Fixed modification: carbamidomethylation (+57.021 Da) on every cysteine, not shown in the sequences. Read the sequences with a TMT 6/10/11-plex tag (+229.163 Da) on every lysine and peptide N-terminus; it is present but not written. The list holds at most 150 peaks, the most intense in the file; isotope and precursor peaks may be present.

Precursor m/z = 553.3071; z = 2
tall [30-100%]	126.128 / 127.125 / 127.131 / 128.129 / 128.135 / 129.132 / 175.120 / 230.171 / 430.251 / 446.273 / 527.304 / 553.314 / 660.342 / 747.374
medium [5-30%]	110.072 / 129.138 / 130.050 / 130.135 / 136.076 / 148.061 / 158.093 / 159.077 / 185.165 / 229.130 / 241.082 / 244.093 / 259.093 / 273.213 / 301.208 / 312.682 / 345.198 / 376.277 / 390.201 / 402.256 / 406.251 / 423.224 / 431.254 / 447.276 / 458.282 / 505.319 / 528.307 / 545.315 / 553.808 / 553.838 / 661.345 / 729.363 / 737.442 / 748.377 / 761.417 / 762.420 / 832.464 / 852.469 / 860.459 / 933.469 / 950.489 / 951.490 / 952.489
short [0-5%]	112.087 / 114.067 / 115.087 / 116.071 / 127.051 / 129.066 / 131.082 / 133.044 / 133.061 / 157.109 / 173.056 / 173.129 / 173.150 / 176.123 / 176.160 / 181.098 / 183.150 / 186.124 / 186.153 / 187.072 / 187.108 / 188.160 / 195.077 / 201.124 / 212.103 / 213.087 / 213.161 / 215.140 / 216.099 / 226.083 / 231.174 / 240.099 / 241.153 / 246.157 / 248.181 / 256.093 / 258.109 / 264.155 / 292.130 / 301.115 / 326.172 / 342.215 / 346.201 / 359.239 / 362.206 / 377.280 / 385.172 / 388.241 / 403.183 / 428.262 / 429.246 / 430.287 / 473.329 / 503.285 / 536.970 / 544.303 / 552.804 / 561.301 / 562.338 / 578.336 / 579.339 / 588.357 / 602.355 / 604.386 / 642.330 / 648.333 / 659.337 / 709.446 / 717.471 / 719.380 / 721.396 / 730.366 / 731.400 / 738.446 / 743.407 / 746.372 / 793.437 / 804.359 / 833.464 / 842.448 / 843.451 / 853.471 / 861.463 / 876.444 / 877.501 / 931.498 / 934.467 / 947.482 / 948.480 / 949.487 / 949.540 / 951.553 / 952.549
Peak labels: {"175.120": "y1 +R", "246.157": "y2 +A", "359.239": "y3 +L", "446.273": "y4 +S", "561.301": "y5 +D", "648.333": "y6 +S", "761.417": "y7 +L", "345.198": "b1 +N[+0.9840]", "458.282": "b2 +L", "545.315": "b3 +S", "660.342": "b4 +D", "747.374": "b5 +S", "860.459": "b6 +L", "931.498": "b7 +A", "157.109": "y1-H2O", "158.093": "y1-NH3", "229.130": "y2-NH3", "342.215": "y3-NH3", "428.262": "y4-H2O", "429.246": "y4-NH3", "743.407": "y7-H2O", "527.304": "b3-H2O", "642.330": "b4-H2O", "729.363": "b5-H2O", "842.448": "b6-H2O", "430.287": "a2", "719.380": "a5", "832.464": "a6", "544.303": "prec-H2O++", "553.314": "prec++", "173.129": "internal LS-CO", "201.124": "internal LS", "403.183": "internal LSDS", "112.087": "imm(R-NH3)", "230.171": "cleaved tag", "126.128": "reporter", "127.125": "reporter", "127.131": "reporter", "128.129": "reporter", "128.135": "reporter", "129.132": "reporter", "129.138": "reporter", "130.135": "reporter", "176.123": "y1 iso1", "231.174": "cleaved tag iso1", "346.201": "b1 iso1", "447.276": "y4 iso1", "528.307": "b3-H2O iso1", "553.808": "prec++ iso1", "661.345": "b4 iso1", "730.366": "b5-H2O iso1", "748.377": "b5 iso1", "762.420": "y7 iso1", "833.464": "a6 iso1", "843.451": "b6-H2O iso1", "861.463": "b6 iso1"}
Putative peptide: N[+0.9840]LSDSLAR, secure
Mods: deamidation on N1
Formula: C43[13C]4H81N12[15N]O17
Intensity explained: 65%
Cleavages seen: 7 of 7
Precursor neutral mass: 1104.600 Da
Order not fixed by the main ion series: none

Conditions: The sample is from Mus musculus. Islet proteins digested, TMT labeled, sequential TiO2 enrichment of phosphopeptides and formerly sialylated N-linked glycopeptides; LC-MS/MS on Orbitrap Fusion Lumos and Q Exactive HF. Sample details: strain: C57BL/6J; material: pancreatic islets.